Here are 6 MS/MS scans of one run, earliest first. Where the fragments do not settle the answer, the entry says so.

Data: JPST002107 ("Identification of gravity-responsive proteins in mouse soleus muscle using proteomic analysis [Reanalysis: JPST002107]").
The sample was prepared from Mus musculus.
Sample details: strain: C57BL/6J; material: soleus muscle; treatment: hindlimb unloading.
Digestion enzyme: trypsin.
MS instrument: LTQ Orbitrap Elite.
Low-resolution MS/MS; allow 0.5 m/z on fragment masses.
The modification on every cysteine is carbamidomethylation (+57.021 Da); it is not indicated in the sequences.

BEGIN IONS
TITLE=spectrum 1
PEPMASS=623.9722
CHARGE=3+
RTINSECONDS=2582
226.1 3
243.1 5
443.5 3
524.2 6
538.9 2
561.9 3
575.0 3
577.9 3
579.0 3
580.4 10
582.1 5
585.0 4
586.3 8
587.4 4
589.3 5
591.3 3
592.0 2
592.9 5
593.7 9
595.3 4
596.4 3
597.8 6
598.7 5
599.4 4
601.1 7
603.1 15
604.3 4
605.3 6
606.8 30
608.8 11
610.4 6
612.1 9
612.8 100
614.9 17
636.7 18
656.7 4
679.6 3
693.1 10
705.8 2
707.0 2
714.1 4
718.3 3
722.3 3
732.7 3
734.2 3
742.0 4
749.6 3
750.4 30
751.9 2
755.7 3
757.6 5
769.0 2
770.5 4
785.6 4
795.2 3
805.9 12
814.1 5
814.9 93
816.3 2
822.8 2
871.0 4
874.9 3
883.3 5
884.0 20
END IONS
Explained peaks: 722.3 (y6), 636.7 (y11++), 693.1 (y12++ +I), 814.9 (y14++ +EN), 586.3 (y15+++ +Q), 243.1 (b2 +NQ), 599.4 (b5 +ENI), 805.9 (y14-NH3++ or y14-H2O++)
Assignment: NQENISSVLYKENM(+15.99)GK
Match confidence: possible, 45%
Also possible: NQENLSSVLYKENM(+15.99)GK (possible, 45%)
These differ only by I and L, which have the same mass.

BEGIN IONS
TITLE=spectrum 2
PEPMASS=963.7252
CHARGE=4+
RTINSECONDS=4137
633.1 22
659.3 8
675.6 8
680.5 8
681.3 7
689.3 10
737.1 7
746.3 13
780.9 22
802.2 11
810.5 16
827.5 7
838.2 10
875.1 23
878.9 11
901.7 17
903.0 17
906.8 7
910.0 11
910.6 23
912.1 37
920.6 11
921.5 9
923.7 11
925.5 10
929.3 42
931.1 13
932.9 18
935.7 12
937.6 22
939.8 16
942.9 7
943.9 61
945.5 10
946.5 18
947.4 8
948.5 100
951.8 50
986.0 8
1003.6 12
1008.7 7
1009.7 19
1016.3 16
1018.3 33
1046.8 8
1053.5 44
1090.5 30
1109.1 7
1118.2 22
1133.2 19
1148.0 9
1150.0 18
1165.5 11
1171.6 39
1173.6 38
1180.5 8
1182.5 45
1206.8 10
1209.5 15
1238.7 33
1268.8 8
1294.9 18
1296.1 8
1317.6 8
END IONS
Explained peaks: 1180.5 (y9), 1317.6 (y10 +H), 659.3 (y10++), 1053.5 (y17++), 1294.9 (y21++), 951.8 (y23+++ +HQ), 827.5 (b7), 633.1 (b11++), 910.0 (b16++), 1016.3 (b18++ +LV), 1008.7 (y16-H2O++)
Assignment: NNIDKLEGDHQLIQEALVFDNKHTNYTM(+15.99)EHIR
Match confidence: probable, 90%
Also possible: none in contention
Modified residues: oxidation on M28
Intensity explained: 17%
Backbone bonds with an ion: 8 of 31

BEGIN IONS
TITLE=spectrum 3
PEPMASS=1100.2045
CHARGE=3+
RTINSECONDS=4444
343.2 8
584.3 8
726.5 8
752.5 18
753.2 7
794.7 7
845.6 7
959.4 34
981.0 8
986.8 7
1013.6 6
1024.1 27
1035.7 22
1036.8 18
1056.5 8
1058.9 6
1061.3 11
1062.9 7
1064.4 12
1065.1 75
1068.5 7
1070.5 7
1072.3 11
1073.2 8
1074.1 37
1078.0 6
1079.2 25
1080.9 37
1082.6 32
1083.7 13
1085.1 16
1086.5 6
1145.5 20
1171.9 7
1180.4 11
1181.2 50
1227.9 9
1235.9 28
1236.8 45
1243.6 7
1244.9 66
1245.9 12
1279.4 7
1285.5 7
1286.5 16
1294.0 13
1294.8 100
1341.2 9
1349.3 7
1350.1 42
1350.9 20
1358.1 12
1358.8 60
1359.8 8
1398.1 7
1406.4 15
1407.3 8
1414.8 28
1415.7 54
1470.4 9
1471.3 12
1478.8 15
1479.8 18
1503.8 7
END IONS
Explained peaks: 1503.8 (y12), 752.5 (y12++), 845.6 (y14++ +AD), 959.4 (y16++ +NL), 1080.9 (y18++ +QD), 1145.5 (y19++ +E), 1244.9 (y21++ +QA), 1294.0 (y22++ +V), 1358.1 (y23++ +Q), 1478.8 (y25++ +QL), 1024.1 (y26+++ +L), 343.2 (b3 +NDL), 584.3 (b5 +QL), 1013.6 (b26+++), 726.5 (y6-NH3), 1415.7 (y11-NH3), 1349.3 (y23-H2O++), 1414.8 (y24++ or y11-H2O)
Assignment: NDLQLQVQAEQDNLADAEERCDQLIKNK
Match confidence: probable, 90%
Also possible: none in contention
Modified residues: only the fixed ones
Intensity explained: 30%
Backbone bonds with an ion: 11 of 27

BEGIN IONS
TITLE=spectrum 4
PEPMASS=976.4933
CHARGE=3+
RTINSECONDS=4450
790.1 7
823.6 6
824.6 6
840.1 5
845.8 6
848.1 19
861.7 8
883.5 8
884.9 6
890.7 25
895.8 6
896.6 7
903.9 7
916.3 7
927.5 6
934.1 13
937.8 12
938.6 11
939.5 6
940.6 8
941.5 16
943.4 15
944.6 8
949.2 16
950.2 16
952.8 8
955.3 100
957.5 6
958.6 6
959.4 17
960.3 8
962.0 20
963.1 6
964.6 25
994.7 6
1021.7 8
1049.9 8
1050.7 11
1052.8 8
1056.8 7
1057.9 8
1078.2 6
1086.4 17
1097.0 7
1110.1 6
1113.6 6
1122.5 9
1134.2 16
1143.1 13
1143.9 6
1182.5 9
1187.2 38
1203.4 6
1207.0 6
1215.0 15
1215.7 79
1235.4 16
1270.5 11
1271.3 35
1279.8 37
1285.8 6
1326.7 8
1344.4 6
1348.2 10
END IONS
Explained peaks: 848.1 (y15++), 883.5 (y16++ +A), 1021.7 (y18++ +YL), 1049.9 (y19++ +G), 1143.1 (y21++ +DA), 1215.0 (y23++ +GS), 934.1 (y26+++ +LEQ), 955.3 (b19++)
Assignment: AGLEQGSDAGYLAESQKFGELALTKESK
Match confidence: probable, 90%
Also possible: none in contention
Modified residues: none
Intensity explained: 21%
Backbone bonds with an ion: 8 of 27

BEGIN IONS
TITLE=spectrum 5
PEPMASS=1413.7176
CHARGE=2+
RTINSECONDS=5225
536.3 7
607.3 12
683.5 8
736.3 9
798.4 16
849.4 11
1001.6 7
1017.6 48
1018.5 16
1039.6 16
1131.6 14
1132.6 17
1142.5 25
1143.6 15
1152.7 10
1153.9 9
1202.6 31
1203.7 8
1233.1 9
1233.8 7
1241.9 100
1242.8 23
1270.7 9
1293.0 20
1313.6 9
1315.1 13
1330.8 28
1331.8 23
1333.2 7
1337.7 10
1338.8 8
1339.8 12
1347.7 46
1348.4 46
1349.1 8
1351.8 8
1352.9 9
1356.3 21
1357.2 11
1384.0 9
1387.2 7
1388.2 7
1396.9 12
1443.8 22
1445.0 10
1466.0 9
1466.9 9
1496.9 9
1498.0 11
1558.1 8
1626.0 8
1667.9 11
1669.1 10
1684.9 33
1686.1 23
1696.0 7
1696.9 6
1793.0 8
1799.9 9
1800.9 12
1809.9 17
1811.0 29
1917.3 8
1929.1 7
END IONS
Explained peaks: 536.3 (y5), 607.3 (y6 +A), 736.3 (y7 +E), 849.4 (y8 +L), 1017.6 (y10 +PA), 1131.6 (y11 +N), 1202.6 (y12 +A), 1330.8 (y13 +Q), 1443.8 (y14 +I), 1684.9 (y16 +QI), 1799.9 (y17 +D), 1929.1 (y18 +E), 1241.9 (y24++), 1356.3 (y26++ +QT), 1142.5 (b11), 1270.7 (b12 +Q), 1496.9 (b14 +II), 1696.0 (b16 +QA), 1809.9 (b17 +N), 1793.0 (b17-NH3), 1667.9 (y16-NH3 or a16), 1018.5 (y10 iso1), 1143.6 (b11 iso1), 1203.7 (y12 iso1), 1331.8 (y13 iso1), 1445.0 (y14 iso1), 1498.0 (b14 iso1), 1686.1 (y16 iso1), 1696.9 (b16 iso1), 1800.9 (y17 iso1)
Assignment: DQTPGKGTLEDQIIQANPALEAFGNAK
Match confidence: confident, 99%
Also possible: none in contention
Modified residues: none
Intensity explained: 56%
Backbone bonds with an ion: 15 of 26

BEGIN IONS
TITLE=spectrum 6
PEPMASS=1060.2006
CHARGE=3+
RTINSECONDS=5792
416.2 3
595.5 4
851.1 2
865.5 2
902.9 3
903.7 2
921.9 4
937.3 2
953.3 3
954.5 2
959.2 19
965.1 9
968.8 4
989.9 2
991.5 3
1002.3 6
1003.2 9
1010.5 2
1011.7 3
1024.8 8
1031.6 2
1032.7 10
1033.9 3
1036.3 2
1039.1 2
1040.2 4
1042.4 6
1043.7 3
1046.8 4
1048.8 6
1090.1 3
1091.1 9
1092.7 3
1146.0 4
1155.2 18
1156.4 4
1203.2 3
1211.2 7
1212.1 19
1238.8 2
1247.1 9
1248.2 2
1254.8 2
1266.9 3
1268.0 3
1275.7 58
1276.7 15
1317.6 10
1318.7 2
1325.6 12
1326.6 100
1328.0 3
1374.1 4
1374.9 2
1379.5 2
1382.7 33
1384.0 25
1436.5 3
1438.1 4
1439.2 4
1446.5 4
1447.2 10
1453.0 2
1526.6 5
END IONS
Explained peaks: 902.9 (y14++), 1032.7 (y16++ +QM), 1090.1 (y17++ +D), 1211.2 (y19++ +LE), 1247.1 (y20++ +A), 1325.6 (y22++ +TG), 1382.7 (y23++ +I), 1446.5 (y24++ +Q), 416.2 (b4), 865.5 (b16++)
Assignment: SSIQITGALEDQMNQLKQYEHNIINYK
Match confidence: probable, 90%
Also possible: none in contention
Modified residues: none
Intensity explained: 16%
Backbone bonds with an ion: 9 of 26